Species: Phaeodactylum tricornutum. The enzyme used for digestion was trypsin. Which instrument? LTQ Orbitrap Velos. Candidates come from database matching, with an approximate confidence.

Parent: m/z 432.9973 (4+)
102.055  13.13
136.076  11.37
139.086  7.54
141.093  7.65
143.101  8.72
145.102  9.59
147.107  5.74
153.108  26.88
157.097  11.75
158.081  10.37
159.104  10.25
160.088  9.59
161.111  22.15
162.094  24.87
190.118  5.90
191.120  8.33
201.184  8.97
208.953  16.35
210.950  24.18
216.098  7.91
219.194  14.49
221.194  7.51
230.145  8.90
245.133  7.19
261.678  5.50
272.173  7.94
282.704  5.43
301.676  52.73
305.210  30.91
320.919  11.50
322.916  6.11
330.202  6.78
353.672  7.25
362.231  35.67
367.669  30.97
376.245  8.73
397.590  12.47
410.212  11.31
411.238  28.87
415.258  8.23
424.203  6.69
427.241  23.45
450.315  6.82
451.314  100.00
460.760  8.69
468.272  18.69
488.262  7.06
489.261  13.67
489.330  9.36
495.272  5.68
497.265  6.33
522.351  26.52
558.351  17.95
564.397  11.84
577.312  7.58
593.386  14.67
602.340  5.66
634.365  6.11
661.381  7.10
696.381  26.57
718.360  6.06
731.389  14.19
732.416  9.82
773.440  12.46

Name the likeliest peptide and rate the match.
#1 (itraq8)-GPVTNFSEAAK(itraq8) | secure

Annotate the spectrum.
imm E 102.055, y2^2 261.678, cleaved tag 305.210, b1 362.231, y1 451.314, y2 522.351, b3 558.351, y8-H2O^2 577.312, y3 593.386, b5 773.440

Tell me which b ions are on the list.
b1, b3 and b5.

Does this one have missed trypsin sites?
No missed cleavages.

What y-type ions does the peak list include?
y1, y2 and y3.